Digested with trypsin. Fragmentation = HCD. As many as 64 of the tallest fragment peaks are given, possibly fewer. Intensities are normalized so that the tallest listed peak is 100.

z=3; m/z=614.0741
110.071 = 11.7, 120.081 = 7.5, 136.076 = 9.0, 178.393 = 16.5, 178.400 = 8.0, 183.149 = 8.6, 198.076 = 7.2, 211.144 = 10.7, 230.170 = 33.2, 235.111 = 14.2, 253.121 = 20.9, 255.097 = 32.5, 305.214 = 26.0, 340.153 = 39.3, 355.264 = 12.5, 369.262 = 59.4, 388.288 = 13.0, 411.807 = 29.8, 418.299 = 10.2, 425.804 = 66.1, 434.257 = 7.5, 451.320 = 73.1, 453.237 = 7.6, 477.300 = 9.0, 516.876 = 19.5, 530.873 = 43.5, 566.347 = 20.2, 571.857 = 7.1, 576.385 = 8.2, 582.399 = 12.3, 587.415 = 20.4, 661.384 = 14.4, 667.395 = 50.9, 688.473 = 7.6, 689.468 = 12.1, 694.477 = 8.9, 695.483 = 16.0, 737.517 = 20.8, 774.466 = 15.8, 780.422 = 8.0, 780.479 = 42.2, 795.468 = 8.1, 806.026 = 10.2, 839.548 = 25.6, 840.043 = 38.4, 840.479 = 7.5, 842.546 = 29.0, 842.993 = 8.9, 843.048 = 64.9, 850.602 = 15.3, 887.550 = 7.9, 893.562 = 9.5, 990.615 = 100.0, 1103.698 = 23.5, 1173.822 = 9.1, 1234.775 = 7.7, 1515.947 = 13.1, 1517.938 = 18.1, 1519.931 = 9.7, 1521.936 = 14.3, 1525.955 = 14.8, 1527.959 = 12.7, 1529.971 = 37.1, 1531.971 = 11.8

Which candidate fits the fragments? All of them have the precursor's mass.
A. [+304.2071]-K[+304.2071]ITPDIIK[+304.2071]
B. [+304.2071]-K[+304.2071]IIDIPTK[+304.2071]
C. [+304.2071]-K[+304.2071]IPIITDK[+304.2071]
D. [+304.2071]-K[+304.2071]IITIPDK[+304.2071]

Answer: C, [+304.2071]-K[+304.2071]IPIITDK[+304.2071].

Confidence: confident, 99%
Identified fragments:
183.149  internal IP-CO
211.144  internal IP
305.214  whole tag
369.262  b1++
425.804  b2++
451.320  y1
530.873  b4++
566.347  y2
587.415  b5++
667.395  y3
737.517  b1
780.479  y4
850.602  b2
893.562  y5
990.615  y6
1103.698  y7
1173.822  b5